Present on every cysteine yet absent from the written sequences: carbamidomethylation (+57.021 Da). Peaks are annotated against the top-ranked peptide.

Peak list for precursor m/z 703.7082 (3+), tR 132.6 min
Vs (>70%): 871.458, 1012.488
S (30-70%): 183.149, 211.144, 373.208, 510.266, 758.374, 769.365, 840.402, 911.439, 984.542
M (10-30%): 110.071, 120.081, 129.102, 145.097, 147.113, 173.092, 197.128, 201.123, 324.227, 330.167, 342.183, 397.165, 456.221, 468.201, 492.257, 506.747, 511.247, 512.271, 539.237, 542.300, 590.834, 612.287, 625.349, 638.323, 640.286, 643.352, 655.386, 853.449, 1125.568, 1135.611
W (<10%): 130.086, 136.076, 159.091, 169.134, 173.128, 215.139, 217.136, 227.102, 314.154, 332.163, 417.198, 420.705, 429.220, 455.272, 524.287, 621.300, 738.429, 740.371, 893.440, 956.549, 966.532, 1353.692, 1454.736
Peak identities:
147.113 y1
373.208 y3
510.266 y4
638.323 y5
769.365 y6
840.402 y7
420.705 y7(2+)
911.439 y8
456.221 y8(2+)
1012.488 y9
506.747 y9(2+)
1125.568 y10
1353.692 y12
1454.736 y13
893.440 y16(2+)
211.144 b2
324.227 b3
455.272 b4
542.300 b5
655.386 b6
871.458 b8
984.542 b9
129.102 y1-H2O
130.086 y1-NH3
492.257 y4-H2O
621.300 y5-NH3
524.287 b5-H2O
853.449 b8-H2O
966.532 b9-H2O
183.149 a2
956.549 a9
145.097 internal TA-CO
173.092 internal TA
173.128 internal SL-CO
197.128 internal LT-H2O
201.123 internal SL
215.139 internal LT
227.102 internal PE
314.154 internal LMS-H2O
330.167 internal LTD
332.163 internal LMS
342.183 internal PLM
397.165 internal MQH
417.198 internal SLTD
468.201 internal AMQH
643.352 internal PLMSLT
110.071 immonium H
Sequence: LPLMSLTDLLTAAMQHPEK (confidence 95%)
PTMs: none
Molecular formula: C93H157N23O28S2
Theoretical neutral mass: 2108.1010 Da
Error: +0.8 ppm
Share of listed intensity explained: 82%
Bond coverage: 16 of 18
Source protein: Focadhesin (Focad, A2AKG8)
Taxon: Mus musculus
Observed mass: 2108.103 Da
Order not fixed by the main ion series: L1-P2, P17-E18

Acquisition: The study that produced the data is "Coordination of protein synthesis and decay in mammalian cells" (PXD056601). Biological source: Mus musculus. The digest was prepared with trypsin. The peptide ions were fragmented by HCD; the mass spectrometer was Orbitrap Exploris 480.